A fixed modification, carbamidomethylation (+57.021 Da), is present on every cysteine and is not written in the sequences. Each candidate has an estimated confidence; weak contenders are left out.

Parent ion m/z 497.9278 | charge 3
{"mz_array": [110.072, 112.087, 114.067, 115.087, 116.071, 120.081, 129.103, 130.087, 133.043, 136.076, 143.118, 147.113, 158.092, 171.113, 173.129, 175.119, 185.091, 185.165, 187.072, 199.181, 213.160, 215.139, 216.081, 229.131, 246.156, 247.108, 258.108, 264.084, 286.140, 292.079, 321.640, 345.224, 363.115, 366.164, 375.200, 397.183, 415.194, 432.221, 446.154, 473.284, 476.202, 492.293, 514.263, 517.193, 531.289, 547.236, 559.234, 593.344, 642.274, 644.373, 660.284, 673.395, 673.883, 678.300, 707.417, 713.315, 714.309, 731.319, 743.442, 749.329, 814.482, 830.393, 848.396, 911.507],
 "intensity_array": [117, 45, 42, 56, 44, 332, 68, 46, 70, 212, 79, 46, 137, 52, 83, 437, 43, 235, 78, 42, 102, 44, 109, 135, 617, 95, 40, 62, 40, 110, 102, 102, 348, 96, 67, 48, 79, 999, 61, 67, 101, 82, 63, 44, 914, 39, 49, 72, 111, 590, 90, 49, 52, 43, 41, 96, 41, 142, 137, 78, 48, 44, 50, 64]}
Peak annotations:
  175.119 y1 +R
  246.156 y2 +A
  375.200 y3 +E
  432.221 y4 +G
  531.289 y5 +V
  644.373 y6 +L
  743.442 y7 +V
  814.482 y8 +A
  292.079 b2 +CM
  363.115 b3 +A
  476.202 b4 +L
  678.300 b6 +TT
  749.329 b7 +A
  848.396 b8 +V
  158.092 y1-NH3
  229.131 y2-NH3
  415.194 y4-NH3
  514.263 y5-NH3
  559.234 b5-H2O
  660.284 b6-H2O
  731.319 b7-H2O
  830.393 b8-H2O
  133.043 a1
  264.084 a2
  143.118 internal-AV-CO
  171.113 internal-AV
  185.165 internal-VL-CO
  187.072 internal-GE
  213.160 internal-VL
  215.139 internal-LT
  258.108 internal-GEA
  286.140 internal-VGE
  112.087 immonium R-NH3
Ranking:
1. CMALTTAVLVGEAR, probability 99%
Modifications: only the fixed ones | Calculated mass: 1490.7585 Da | Share of listed intensity explained: 71% | Backbone bonds with an ion: 11 of 13 | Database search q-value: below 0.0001 | Order not fixed by the main ion series: C1-M2

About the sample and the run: Protein digestion was performed with trypsin. MS2 fragmentation method: HCD.